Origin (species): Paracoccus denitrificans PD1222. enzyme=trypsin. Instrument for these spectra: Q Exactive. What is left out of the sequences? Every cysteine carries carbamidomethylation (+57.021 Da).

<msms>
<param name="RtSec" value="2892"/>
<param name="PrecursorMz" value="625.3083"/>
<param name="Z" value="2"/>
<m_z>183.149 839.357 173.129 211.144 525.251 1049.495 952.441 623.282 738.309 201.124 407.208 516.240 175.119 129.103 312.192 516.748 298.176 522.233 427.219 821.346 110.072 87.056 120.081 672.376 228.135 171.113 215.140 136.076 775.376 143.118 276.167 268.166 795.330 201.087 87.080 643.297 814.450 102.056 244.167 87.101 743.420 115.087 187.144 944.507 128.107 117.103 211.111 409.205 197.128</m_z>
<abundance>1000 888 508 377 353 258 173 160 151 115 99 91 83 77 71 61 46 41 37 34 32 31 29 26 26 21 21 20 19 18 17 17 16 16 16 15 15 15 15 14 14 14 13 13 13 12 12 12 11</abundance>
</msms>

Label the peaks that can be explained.
173.129 a2 | 175.119 y1 | 183.149 internal LP-CO | 187.144 internal IT-CO | 197.128 internal IT-H2O | 201.124 b2 | 211.144 internal LP | 215.140 internal IT | 276.167 y2 | 298.176 b3 | 312.192 internal PIT | 407.208 y3 | 427.219 internal PITD | 522.233 y4 | 525.251 y9++ | 623.282 y5 | 643.297 internal PITDTD | 738.309 y6 | 821.346 y7-H2O | 839.357 y7 | 952.441 y8 | 1049.495 y9

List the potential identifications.
SLPITDTDMTR, 0.99

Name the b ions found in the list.
b2 and b3.